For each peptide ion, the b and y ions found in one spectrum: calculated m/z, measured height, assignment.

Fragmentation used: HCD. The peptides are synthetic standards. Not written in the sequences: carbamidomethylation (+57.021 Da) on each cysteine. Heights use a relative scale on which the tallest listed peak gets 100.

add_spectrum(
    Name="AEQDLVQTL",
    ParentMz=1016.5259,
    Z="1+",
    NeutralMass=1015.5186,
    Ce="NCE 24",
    x=np.array([201.087,329.146,361.208,444.173,460.277,557.257,573.361,656.325,688.388,784.384,816.446,885.431]),
    i=np.array([2,6,11,11,7,50,3,100,2,39,7,45]),
    label=["b2+","b3+","y3+","b4+","y4+","b5+","y5+","b6+","y6+","b7+","y7+","b8+"]
)

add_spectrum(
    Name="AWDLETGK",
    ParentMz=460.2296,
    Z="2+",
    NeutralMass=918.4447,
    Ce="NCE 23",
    x=np.array([204.134,258.124,305.182,373.151,424.711,434.225,547.309,662.336,848.415]),
    i=np.array([2,41,5,8,12,5,12,100,5]),
    label=["y2+","b2+","y3+","b3+","y7++","y4+","y5+","y6+","y7+"]
)

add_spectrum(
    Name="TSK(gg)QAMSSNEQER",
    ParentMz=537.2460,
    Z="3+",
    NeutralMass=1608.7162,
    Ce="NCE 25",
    x=np.array([175.119,189.087,281.135,304.162,315.664,338.156,381.184,381.672,424.700,425.188,431.225,432.220,490.709,525.238,526.227,559.283,561.263,589.759,590.257,630.321,675.306,711.326,754.842,761.361,762.338,848.393,849.370,935.425,980.410,1051.447]),
    i=np.array([5,14,2,7,6,7,12,12,12,16,4,25,8,14,7,6,26,3,4,33,44,28,10,25,51,7,100,3,11,4]),
    label=["y1+","b2+","y4++","y2+","b5++","y5++","b6++","y6++","b7++","y7++","b3+","y3+","y8++","b9++","y9++","b4+","y4+","b10++","y10++","b5+","y5+","y11++","y12++","b6+","y6+","b7+","y7+","b8+","y8+","y9+"]
)

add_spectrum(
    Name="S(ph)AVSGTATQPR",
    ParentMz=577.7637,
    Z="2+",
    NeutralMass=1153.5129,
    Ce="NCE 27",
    x=np.array([175.119,239.043,272.172,338.111,400.230,458.746,501.278,572.315,673.363,730.384,817.416,916.485]),
    i=np.array([3,6,16,40,4,3,10,12,7,27,100,5]),
    label=["y1+","b2+","y2+","b3+","y3+","y9++","y4+","y5+","y6+","y7+","y8+","y9+"]
)

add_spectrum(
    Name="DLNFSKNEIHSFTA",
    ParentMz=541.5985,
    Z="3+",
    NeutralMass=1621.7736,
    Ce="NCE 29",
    x=np.array([191.103,229.118,338.171,343.161,425.203,490.230,523.767,562.262,567.283,577.262,599.796,640.817,643.312,675.346,697.839,716.846,767.370,804.389,819.400,918.432,948.442,1046.526,1061.526,1133.559,1198.585]),
    i=np.array([38,54,4,25,2,7,5,14,18,6,34,31,47,7,100,20,24,2,2,8,7,2,11,6,2]),
    label=["y2+","b2+","y3+","b3+","y4+","b4+","y9++","y5+","y10++","b5+","b10++","y11++","b11++","y6+","y12++","b12++","b13++","y7+","b7+","y8+","b8+","y9+","b9+","y10+","b10+"]
)

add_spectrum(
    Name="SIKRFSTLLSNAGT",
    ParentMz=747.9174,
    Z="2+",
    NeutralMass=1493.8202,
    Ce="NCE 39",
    x=np.array([120.066,177.087,201.123,248.124,329.218,362.167,410.737,467.279,485.319,523.821,567.338,624.359,632.388,659.878,719.420,820.468,933.552,1046.636,1133.668,1166.616,1247.711,1294.711,1318.748,1375.769]),
    i=np.array([42,27,51,8,3,4,8,29,39,16,14,12,13,9,21,31,100,51,18,4,23,5,3,3]),
    label=["y1+","y2+","b2+","y3+","b3+","y4+","b7++","b8++","b4+","b9++","b10++","b11++","b5+","b12++","b6+","b7+","b8+","b9+","b10+","y11+","b11+","y12+","b12+","b13+"]
)

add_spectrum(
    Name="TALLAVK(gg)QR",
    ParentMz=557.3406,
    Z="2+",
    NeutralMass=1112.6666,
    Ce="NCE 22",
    x=np.array([173.092,175.119,286.176,303.178,358.214,399.260,414.756,470.297,471.298,506.817,545.315,569.366,644.384,715.421,811.504,828.505,939.562,941.589]),
    i=np.array([23,6,54,15,3,26,12,23,56,4,45,16,60,100,8,54,5,15]),
    label=["b2+","y1+","b3+","y2+","y5++","b4+","y6++","b5+","y7++","y8++","y3+","b6+","y4+","y5+","b7+","y6+","b8+","y7+"]
)

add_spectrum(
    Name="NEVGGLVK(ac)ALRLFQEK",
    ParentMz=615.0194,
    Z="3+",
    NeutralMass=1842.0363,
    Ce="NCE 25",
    x=np.array([244.093,343.161,400.183,587.851,637.385,693.927,722.438,750.948,800.483,865.004]),
    i=np.array([26,11,1,4,7,3,12,100,89,3]),
    label=["b2+","b3+","b4+","y9++","y10++","y11++","y12++","y13++","y14++","y15++"]
)

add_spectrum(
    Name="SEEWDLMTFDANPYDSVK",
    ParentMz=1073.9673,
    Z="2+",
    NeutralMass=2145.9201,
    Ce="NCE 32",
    x=np.array([147.113,217.082,246.181,333.213,346.124,448.240,532.204,647.231,708.356,760.315,822.399,891.355,893.436,1008.463,1155.532,1256.579,1387.620,1500.704,1615.731]),
    i=np.array([12,44,3,15,50,13,9,18,100,13,19,4,32,35,35,73,53,17,11]),
    label=["y1+","b2+","y2+","y3+","b3+","y4+","b4+","b5+","y6+","b6+","y7+","b7+","y8+","y9+","y10+","y11+","y12+","y13+","y14+"]
)